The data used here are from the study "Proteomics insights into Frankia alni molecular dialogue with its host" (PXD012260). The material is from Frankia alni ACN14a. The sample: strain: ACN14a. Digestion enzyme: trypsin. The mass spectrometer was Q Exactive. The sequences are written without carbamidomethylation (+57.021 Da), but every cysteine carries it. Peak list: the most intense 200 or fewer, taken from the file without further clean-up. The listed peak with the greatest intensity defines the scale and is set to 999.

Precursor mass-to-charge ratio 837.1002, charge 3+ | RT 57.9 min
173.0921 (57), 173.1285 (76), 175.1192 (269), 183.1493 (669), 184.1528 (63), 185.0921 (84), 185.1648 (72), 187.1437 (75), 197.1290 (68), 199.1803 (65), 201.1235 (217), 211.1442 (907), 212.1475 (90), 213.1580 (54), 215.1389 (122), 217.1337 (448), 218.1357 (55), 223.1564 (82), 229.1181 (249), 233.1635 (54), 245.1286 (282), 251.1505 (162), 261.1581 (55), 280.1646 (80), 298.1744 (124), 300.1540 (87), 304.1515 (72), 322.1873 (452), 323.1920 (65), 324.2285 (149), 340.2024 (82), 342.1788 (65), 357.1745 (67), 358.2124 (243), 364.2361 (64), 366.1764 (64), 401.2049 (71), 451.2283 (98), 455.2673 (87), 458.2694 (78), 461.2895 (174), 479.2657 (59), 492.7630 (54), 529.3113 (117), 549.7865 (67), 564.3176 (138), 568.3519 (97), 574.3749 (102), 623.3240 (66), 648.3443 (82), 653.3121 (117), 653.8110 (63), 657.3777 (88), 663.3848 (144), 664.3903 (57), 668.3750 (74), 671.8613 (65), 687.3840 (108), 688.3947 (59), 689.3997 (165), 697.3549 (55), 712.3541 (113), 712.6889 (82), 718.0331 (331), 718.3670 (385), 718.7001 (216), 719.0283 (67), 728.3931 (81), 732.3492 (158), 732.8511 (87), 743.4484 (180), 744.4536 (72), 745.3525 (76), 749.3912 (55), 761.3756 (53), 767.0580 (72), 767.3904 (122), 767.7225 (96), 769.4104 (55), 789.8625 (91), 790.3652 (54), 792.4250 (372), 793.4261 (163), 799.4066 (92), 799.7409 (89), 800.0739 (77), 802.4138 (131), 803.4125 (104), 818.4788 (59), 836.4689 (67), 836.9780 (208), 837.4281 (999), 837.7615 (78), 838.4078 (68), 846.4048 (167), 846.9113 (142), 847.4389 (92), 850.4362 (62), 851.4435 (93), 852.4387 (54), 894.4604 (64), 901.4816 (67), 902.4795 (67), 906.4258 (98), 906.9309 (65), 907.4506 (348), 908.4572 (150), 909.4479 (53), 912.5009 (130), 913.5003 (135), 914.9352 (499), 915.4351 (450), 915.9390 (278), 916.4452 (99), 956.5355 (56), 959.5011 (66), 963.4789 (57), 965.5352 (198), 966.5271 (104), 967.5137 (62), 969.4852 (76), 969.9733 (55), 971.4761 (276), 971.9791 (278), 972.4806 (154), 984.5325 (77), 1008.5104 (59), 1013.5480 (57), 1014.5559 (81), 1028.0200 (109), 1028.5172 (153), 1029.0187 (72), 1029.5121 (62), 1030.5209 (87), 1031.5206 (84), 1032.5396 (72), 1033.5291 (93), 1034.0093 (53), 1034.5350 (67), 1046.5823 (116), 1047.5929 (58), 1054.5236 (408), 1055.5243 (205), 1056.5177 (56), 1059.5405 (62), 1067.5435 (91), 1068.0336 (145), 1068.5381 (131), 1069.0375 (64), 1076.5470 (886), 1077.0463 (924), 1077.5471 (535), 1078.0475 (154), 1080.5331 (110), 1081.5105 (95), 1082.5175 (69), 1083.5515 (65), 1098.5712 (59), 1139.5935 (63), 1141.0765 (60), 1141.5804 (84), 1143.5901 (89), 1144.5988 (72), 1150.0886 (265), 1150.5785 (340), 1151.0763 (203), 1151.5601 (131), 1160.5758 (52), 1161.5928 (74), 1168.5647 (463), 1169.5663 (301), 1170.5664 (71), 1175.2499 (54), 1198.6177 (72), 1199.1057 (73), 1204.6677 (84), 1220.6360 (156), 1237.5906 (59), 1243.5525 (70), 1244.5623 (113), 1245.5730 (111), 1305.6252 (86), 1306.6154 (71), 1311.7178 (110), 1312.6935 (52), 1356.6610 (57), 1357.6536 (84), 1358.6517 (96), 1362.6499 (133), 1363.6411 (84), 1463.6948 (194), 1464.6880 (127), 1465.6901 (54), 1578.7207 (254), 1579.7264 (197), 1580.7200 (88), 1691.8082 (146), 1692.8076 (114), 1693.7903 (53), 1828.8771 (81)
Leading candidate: LPFPLLHIDTGHNFDEVLEFR, 0.99
Modifications: none
Explained intensity: 66%
Protein match: Sulfate adenylyltransferase subunit 2 (cysD, Q0RNX9)
Position in protein: 58-78
Organism: Frankia alni
Residues whose order the peaks leave open: none
Fragment matches: y1 (175.1192), y2 (322.1873), y3 (451.2283), y4 (564.3176), y5 (663.3848), y6 (792.4250), y7 (907.4506), y8 (1054.5236), y9 (1168.5647), y10 (1305.6252), y10(2+) (653.3121), y11 (1362.6499), y12 (1463.6948), y12(2+) (732.3492), y13 (1578.7207), y13(2+) (789.8625), y14 (1691.8082), y14(2+) (846.4048), y15 (1828.8771), y15(2+) (914.9352), y16(2+) (971.4761), y17(2+) (1028.0200), y18(2+) (1076.5470), y18(3+) (718.0331), y19(2+) (1150.0886), y19(3+) (767.0580), y20(2+) (1198.6177), y20(3+) (799.4066), b2 (211.1442), b3 (358.2124), b4 (455.2673), b5 (568.3519), b11 (1204.6677), b13(2+) (728.3931), y15-17(2+) (906.4258), y18-18(2+) (1067.5435), y18-17(2+) (1068.0336), y19-18(2+) (1141.0765), b3-18 (340.2024), b15-18(2+) (850.4362), a2 (183.1493), VL-28 internal (185.1648), ID-28 internal (201.1235), VL internal (213.1580), PF-28 internal (217.1337), LH-28 internal (223.1564), ID internal (229.1181), PF internal (245.1286), LH internal (251.1505), PLL internal (324.2285), PFP internal (342.1788), LLH internal (364.2361), HID internal (366.1764), PLLH internal (461.2895), LHID internal (479.2657), PLLHI internal (574.3749), PLLHID internal (689.3997), a2 M+1 (184.1528), b2 M+1 (212.1475), PF-28 internal M+1 (218.1357), y2 M+1 (323.1920), y10(2+) M+1 (653.8110), y5 M+1 (664.3903), y18(3+) M+1 (718.3670), y18(3+) M+2 (718.7001), y18(3+) M+3 (719.0283), y12(2+) M+1 (732.8511), y19(3+) M+1 (767.3904), y19(3+) M+2 (767.7225), y13(2+) M+1 (790.3652), y6 M+1 (793.4261), y20(3+) M+1 (799.7409), y20(3+) M+2 (800.0739), y14(2+) M+1 (846.9113), y15-17(2+) M+1 (906.9309), y7 M+1 (908.4572), y15(2+) M+1 (915.4351), y15(2+) M+2 (915.9390), y15(2+) M+3 (916.4452), y16(2+) M+1 (971.9791), y16(2+) M+2 (972.4806), y17(2+) M+1 (1028.5172), y17(2+) M+2 (1029.0187), y17(2+) M+3 (1029.5121), y8 M+1 (1055.5243), y18-17(2+) M+1 (1068.5381), y18-17(2+) M+2 (1069.0375), y18(2+) M+1 (1077.0463), y18(2+) M+2 (1077.5471), y18(2+) M+3 (1078.0475), y19-18(2+) M+1 (1141.5804), y9 M+1 (1169.5663), y9 M+2 (1170.5664), y12 M+1 (1464.6880), y12 M+2 (1465.6901), y13 M+1 (1579.7264), y13 M+2 (1580.7200), y14 M+1 (1692.8076)